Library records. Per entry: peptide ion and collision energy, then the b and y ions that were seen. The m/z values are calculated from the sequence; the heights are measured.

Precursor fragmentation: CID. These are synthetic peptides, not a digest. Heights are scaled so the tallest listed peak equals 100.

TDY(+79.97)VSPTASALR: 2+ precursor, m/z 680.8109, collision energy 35
217.082 2 b2
288.203 4 y2
358.208 1 y7 2+
359.240 6 y3
446.272 19 y4
460.112 35 b3
517.309 6 y5
559.180 39 b4
572.774 7 y10 2+
618.357 9 y6
630.287 3 y11 2+
646.212 25 b5
715.410 100 y7
743.265 1 b6
802.442 97 y8
844.312 3 b7
901.510 26 y9
915.350 9 b8
1002.382 2 b9
1073.419 2 b10
1144.540 11 y10
1186.503 4 b11

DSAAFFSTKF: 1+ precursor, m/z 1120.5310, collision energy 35
345.140 6 b4
395.229 5 y3
482.261 28 y4
492.209 25 b5
629.329 49 y5
639.277 56 b6
726.309 22 b7
776.398 36 y6
827.357 30 b8
847.435 29 y7
918.472 15 y8
955.452 53 b9
1005.504 100 y9

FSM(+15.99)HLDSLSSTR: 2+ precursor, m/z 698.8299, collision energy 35
276.167 2 y2
363.199 5 y3
382.143 5 b3
450.231 23 y4
508.262 19 y9 2+
519.202 23 b4
561.250 5 b10 2+
563.315 12 y5
581.780 40 y10 2+
611.774 5 b11 2+
625.296 16 y11 2+
632.286 100 b5
650.347 42 y6
747.313 26 b6
765.374 74 y7
834.345 2 b7
878.458 47 y8
947.429 12 b8
1015.517 40 y9
1034.461 5 b9
1249.584 5 y11

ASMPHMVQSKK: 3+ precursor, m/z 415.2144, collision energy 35
147.113 1 y1
159.076 7 b2
328.138 2 b6 2+
360.707 2 y6 2+
362.240 24 y3
377.672 2 b7 2+
387.170 3 b4
429.237 10 y7 2+
477.763 82 y8 2+
490.298 3 y4
543.283 100 y9 2+
549.265 2 b10 2+
586.799 37 y10 2+

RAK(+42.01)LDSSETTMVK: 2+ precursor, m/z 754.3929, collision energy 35
228.146 5 b2
246.181 10 y2
354.683 3 y6 2+
357.201 6 b6 2+
377.222 16 y3
398.251 6 b3
400.717 3 b7 2+
441.715 3 y8 2+
465.238 12 b8 2+
478.269 11 y4
499.229 2 y9 2+
511.335 14 b4
515.762 8 b9 2+
566.286 12 b10 2+
579.317 27 y5
626.362 100 b5
631.806 7 b11 2+
640.824 7 y11 2+
676.342 2 y12 2+
681.340 10 b12 2+
708.360 10 y6
713.394 43 b6
795.392 16 y7
800.426 16 b7
882.424 55 y8
929.469 64 b8
997.451 6 y9
1030.516 18 b9
1110.535 3 y10
1131.564 50 b10
1262.604 76 b11
1280.640 1 y11
1351.677 4 y12
1361.673 75 b12

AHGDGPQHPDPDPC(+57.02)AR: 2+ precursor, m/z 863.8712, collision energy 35
381.152 5 b4
503.239 100 y4
663.284 3 b7
673.799 16 y12 2+
715.319 60 y6
731.312 2 y13 2+
759.823 13 y14 2+
800.343 21 b8
828.353 2 y15 2+
830.346 3 y7
927.399 19 y8
1012.423 55 b10
1064.458 6 y9
1224.503 76 b12
1289.569 3 y11
1346.591 16 y12
1518.639 3 y14

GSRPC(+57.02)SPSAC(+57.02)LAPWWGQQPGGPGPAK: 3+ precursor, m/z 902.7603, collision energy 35
372.224 2 y4
469.277 6 y5
530.719 1 b10 2+
583.320 3 y7
587.261 8 b11 2+
590.299 6 y12 2+
622.779 27 b12 2+
645.277 2 b6
671.306 3 b13 2+
680.373 65 y8
683.339 1 y13 2+
731.865 100 y14 2+
742.330 1 b7
764.345 14 b14 2+
767.383 10 y15 2+
808.431 7 y9
823.926 3 y16 2+
829.362 3 b8
857.385 42 b15 2+
885.896 19 b16 2+
936.490 4 y10
939.459 2 y18 2+
949.925 11 b17 2+
982.975 4 y19 2+
993.511 26 y11
1013.954 94 b18 2+
1031.502 1 y20 2+
1060.430 3 b10
1062.481 4 b19 2+
1075.018 2 y21 2+
1090.991 5 b20 2+
1119.502 18 b21 2+
1155.033 2 y22 2+
1168.028 3 b22 2+
1173.514 6 b11
1179.591 13 y12
1196.539 6 b23 2+
1203.560 3 y23 2+
1244.551 48 b12
1280.584 9 b25 2+
1281.610 3 y24 2+
1365.670 2 y13
1462.723 30 y14
1527.683 2 b14
1533.760 2 y15

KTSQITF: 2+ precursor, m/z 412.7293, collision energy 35
166.086 47 y1
230.150 4 b2
267.134 41 y2
279.666 1 b5 2+
317.182 1 b3
330.190 24 b6 2+
380.218 17 y3
445.241 15 b4
508.277 2 y4
558.325 51 b5
595.309 5 y5
659.372 100 b6
696.356 1 y6

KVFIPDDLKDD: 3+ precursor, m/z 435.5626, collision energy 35
228.171 1 b2
244.665 1 b4 2+
245.629 2 y4 2+
249.072 1 y2
293.192 4 b5 2+
303.142 10 y5 2+
350.705 5 b6 2+
375.239 6 b3
377.167 18 y3
408.219 8 b7 2+
409.182 100 y7 2+
464.761 5 b8 2+
465.724 4 y8 2+
488.323 82 b4
490.251 13 y4
539.259 2 y9 2+
586.322 2 b10 2+
588.793 3 y10 2+
605.278 19 y5
700.403 5 b6
720.305 10 y6
815.430 2 b7
817.357 3 y7

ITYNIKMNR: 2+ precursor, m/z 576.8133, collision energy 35
175.119 6 y1
215.139 7 b2
274.652 3 y4 2+
289.162 5 y2
331.194 1 y5 2+
367.216 3 b6 2+
378.202 2 b3
388.216 9 y6 2+
420.202 22 y3
432.736 2 b7 2+
469.747 63 y7 2+
489.758 10 b8 2+
492.245 14 b4
520.271 36 y8 2+
548.297 100 y4
605.329 8 b5
661.381 16 y5
733.424 2 b6
775.424 19 y6
864.465 3 b7
938.488 21 y7
978.508 8 b8
1039.535 3 y8

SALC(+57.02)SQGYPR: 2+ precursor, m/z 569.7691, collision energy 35
175.119 6 y1
272.160 90 b3
432.191 12 b4
434.193 13 y7 2+
435.235 15 y3
490.735 77 y8 2+
492.257 42 y4
519.223 6 b5
526.253 4 y9 2+
620.315 35 y5
647.282 13 b6
704.303 8 b7
707.347 40 y6
867.367 100 b8
964.419 4 b9
980.462 8 y8

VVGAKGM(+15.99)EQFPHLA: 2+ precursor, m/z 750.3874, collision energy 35
256.166 4 b3
327.203 4 b4
340.198 8 y3
394.702 2 b8 2+
437.251 26 y4
455.298 5 b5
458.731 2 b9 2+
512.319 6 b6
523.242 4 y9 2+
532.266 4 b10 2+
584.319 15 y5
587.290 9 y10 2+
622.808 7 y11 2+
649.322 79 b12 2+
651.319 40 y12 2+
659.354 5 b7
700.853 11 y13 2+
705.864 100 b13 2+
712.378 16 y6
788.397 12 b8
841.420 7 y7
916.456 11 b9
988.456 4 y8
1045.477 36 y9
1063.524 34 b10
1160.577 2 b11
1173.572 5 y10
1244.609 1 y11
1301.631 5 y12

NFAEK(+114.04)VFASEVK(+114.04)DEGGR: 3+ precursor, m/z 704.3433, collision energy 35
232.140 2 y2
262.119 14 b2
289.162 9 y3
333.156 10 b3
388.188 11 y6 2+
418.204 18 y4
437.723 17 y7 2+
462.198 5 b4
475.740 1 b7 2+
502.244 5 y8 2+
511.259 2 b8 2+
533.231 36 y5
545.760 23 y9 2+
554.775 3 b9 2+
581.278 24 y10 2+
619.296 5 b10 2+
654.813 29 y11 2+
775.369 39 y6
789.899 9 b12 2+
803.405 14 b6
825.416 21 y13 2+
847.413 11 b13 2+
874.438 20 y7
889.937 56 y14 2+
911.934 5 b14 2+
925.456 100 y15 2+
940.445 4 b15 2+
950.473 9 b7
968.955 3 b16 2+
998.990 3 y16 2+
1003.480 6 y8
1021.510 11 b8
1090.512 9 y9
1108.542 3 b9
1161.549 4 y10
1237.585 4 b10
1308.618 4 y11
1336.653 4 b11
1407.686 2 y12

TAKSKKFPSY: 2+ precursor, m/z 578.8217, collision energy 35
173.092 1 b2
182.081 6 y1
269.113 12 y2
301.187 10 b3
366.166 41 y3
385.216 1 y6 2+
388.219 12 b4
396.242 1 b7 2+
428.732 6 y7 2+
444.769 16 b8 2+
488.285 43 b9 2+
492.779 100 y8 2+
513.234 26 y4
516.314 12 b5
528.298 15 y9 2+
641.329 21 y5
644.409 21 b6
769.424 21 y6
791.477 32 b7
856.456 54 y7
975.562 4 b9
984.551 9 y8